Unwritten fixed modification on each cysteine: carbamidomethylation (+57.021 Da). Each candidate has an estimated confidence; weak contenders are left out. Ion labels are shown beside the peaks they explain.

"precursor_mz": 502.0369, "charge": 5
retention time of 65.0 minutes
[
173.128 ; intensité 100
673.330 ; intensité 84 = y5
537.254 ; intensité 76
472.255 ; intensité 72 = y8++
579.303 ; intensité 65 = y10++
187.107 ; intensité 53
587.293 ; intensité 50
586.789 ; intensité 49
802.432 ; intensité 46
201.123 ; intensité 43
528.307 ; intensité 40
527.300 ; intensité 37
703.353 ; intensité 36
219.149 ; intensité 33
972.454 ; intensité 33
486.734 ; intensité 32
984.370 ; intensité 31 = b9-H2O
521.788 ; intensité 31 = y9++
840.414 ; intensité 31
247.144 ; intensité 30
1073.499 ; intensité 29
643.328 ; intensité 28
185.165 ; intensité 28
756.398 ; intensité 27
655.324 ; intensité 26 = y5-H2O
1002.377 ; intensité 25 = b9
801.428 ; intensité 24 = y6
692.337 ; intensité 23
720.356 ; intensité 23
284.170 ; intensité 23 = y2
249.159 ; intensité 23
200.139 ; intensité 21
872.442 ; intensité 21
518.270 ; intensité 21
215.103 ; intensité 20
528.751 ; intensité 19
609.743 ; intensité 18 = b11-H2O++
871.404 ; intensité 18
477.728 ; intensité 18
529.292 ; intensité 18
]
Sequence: M[+15.9949]ADDHELSSFSLDVAAKPEYHK
ID confidence: probable, 90%
Calculated mass: 2505.1482 Da
Share of listed intensity explained: 28%
Cleavages seen: 7 of 21
Organism: Ramazzottius varieornatus
Observed mass: 2505.148 Da
Order not fixed by the main ion series: M1-S9, F10-L12, P18-Y20, H21-K22

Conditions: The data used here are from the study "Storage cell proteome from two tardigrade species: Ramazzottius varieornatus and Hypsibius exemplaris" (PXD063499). The study covers Ramazzottius varieornatus and Hypsibius exemplaris. Sample details: material: storage cells; treatment: starved 48 h. Digestion protease: trypsin. Recorded with HCD fragmentation (instrument: Orbitrap Exploris 480).